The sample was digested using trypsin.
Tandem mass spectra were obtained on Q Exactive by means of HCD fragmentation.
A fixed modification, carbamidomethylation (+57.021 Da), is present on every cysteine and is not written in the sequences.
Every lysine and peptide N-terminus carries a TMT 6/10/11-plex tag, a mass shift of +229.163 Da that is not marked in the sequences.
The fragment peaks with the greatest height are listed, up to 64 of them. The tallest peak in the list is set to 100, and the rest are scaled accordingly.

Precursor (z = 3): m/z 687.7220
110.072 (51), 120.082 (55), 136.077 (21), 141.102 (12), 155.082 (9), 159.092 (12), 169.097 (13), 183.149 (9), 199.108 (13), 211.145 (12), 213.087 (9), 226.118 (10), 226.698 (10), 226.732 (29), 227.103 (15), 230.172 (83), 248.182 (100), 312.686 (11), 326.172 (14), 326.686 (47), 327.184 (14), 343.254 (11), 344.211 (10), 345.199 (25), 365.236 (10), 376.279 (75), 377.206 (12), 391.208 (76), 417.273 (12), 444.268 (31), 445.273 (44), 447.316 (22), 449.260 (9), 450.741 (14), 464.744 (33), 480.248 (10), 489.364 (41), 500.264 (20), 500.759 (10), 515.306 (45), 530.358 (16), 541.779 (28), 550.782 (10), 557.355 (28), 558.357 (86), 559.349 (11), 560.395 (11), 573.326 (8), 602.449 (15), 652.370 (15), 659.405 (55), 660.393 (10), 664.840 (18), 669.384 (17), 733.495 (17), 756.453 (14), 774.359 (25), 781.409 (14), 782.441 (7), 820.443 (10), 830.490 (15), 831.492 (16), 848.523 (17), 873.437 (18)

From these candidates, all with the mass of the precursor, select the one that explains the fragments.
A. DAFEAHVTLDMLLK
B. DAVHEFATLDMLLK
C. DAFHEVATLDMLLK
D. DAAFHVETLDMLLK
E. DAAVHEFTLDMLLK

B, namely DAVHEFATLDMLLK. Matched fragment ions of the b and y series: 10 for A, 15 for B, 10 for C, 9 for D and 9 for E.

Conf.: 0.90
Peak identities: 110.072 imm(H), 120.082 imm(F), 230.172 cleaved tag, 326.686 b4^2, 327.184 b4^2 M+1, 345.199 b1, 376.279 y1, 391.208 b5^2, 464.744 b6^2, 489.364 y2, 500.264 b7^2, 500.759 b7^2 M+1, 515.306 b3, 541.779 b8-18^2, 550.782 b8^2, 602.449 y3, 652.370 b4, 664.840 b10^2, 733.495 y4, 781.409 b5, 831.492 y5-17, 848.523 y5